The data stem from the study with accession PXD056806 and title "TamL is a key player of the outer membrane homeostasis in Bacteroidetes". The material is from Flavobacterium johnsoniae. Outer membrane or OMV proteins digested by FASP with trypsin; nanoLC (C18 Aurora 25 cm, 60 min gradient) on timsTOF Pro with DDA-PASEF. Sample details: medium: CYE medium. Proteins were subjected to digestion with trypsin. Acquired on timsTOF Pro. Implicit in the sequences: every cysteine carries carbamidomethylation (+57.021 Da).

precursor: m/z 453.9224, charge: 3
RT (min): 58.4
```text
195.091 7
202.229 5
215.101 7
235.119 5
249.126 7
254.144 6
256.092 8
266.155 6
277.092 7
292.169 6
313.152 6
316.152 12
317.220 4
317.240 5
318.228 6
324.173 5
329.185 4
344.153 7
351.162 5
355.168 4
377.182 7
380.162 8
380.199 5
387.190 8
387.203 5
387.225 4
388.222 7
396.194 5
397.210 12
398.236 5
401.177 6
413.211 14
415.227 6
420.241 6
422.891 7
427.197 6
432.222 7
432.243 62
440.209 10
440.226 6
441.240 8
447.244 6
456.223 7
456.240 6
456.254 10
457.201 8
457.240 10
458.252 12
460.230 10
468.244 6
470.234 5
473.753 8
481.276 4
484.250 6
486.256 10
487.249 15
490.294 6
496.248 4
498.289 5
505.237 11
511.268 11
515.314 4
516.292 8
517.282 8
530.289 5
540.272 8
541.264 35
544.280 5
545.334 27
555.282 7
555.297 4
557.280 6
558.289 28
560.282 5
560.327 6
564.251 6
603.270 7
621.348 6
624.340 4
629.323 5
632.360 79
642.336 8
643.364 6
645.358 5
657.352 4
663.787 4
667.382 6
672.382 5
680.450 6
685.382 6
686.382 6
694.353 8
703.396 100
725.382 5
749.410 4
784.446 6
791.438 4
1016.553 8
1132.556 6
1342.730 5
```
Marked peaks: 215.101 is int. DV, 316.152 is int. SID, 317.220 is y3, 329.185 is b3, 387.190 is int. ASID, 413.211 is b4-NH3, 420.241 is y13 3+, 432.243 is y4, 470.234 is b5-NH3, 487.249 is b5, 516.292 is y11 2+, 540.272 is b6-H2O, 541.264 is b6-NH3, 545.334 is y5, 558.289 is b6, 621.348 is y13-NH3 2+, 632.360 is y6, 657.352 is b7, 685.382 is y7-H2O, 686.382 is y7-NH3, 703.396 is y7, 784.446 is y8-H2O
First choice: TNLTGAVASIDVAK, 0.99
Calculated mass: 1358.7405 Da; Precursor mass error: +3.5 ppm; Explained intensity: 48%; Bonds covered: 9 of 13; Residues the ladder does not order: N2-L3, T4-G5, V12-K14